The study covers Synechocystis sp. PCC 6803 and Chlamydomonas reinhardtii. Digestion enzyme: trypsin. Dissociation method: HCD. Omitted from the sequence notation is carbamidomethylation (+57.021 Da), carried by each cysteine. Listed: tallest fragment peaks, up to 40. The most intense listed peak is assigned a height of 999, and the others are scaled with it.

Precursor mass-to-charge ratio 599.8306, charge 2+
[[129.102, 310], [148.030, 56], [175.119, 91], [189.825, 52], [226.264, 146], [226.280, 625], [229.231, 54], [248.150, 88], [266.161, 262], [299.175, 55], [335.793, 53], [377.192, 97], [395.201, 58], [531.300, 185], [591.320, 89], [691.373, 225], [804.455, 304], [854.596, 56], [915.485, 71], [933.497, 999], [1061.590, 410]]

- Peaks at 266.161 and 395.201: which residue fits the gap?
  A difference of 129.040 is observed; it matches glutamate (E), residue mass 129.043.

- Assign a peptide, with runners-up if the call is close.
  1. HKELTSNTLR: 99%

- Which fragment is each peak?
    175.119 y1 +R
  691.373 y6
  804.455 y7 +L
  933.497 y8 +E
  1061.590 y9 +K
  531.300 y9^2
  266.161 b2 +HK
  395.201 b3 +E
  915.485 y8-18
  248.150 b2-18
  377.192 b3-18
  591.320 precursor-17^2

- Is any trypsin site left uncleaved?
  Number missed: 1, directly after K2.

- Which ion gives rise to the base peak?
  The identity of the m/z 933.497 peak is y8: the last 8 residues (ELTSNTLR), charge 1+.